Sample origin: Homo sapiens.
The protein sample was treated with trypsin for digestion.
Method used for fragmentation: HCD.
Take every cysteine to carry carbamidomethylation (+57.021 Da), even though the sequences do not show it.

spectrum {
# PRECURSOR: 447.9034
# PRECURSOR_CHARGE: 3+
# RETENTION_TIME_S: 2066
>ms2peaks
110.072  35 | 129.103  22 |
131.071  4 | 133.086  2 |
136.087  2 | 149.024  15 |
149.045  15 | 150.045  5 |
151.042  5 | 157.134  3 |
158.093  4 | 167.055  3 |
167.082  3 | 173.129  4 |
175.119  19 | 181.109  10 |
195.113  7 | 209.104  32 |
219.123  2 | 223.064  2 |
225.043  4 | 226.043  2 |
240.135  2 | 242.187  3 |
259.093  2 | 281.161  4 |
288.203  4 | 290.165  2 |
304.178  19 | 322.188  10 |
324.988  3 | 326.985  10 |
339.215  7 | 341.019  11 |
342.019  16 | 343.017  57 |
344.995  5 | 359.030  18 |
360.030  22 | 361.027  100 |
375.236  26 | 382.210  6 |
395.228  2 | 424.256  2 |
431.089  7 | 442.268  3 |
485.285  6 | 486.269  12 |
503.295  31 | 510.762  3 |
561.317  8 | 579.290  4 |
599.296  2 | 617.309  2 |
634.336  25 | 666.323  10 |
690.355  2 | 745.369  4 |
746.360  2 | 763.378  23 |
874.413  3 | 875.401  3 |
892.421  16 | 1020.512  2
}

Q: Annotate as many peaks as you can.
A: 175.119 [y1]; 288.203 [y2]; 375.236 [y3]; 503.295 [y4]; 634.336 [y5]; 763.378 [y6]; 892.421 [y7]; 1020.512 [y8]; 510.762 [y8^2]; 209.104 [b2]; 322.188 [b3]; 290.165 [b5^2]; 158.093 [y1-NH3]; 485.285 [y4-H2O]; 486.269 [y4-NH3]; 617.309 [y5-NH3]; 745.369 [y6-H2O]; 874.413 [y7-H2O]; 875.401 [y7-NH3]; 304.178 [b3-H2O]; 561.317 [b5-H2O]; 281.161 [b5-H2O^2]; 690.355 [b6-H2O]; 181.109 [a2]; 242.187 [LK internal]; 259.093 [EE internal]; 442.268 [ALKE internal]; 110.072 [imm(H)]

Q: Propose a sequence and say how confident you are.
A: HALKEEMQSLR
Match probability: 99%
Other candidates: nothing close

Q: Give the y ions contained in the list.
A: y1, y2, y3, y4, y5, y6, y7 and y8.

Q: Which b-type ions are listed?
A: b2, b3 and b5.

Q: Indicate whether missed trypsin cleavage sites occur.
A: Missed cleavages: 1; C-terminal to K4.

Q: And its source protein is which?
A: Junction-mediating and -regulatory protein (JMY, Q8N9B5), residues 504 to 514.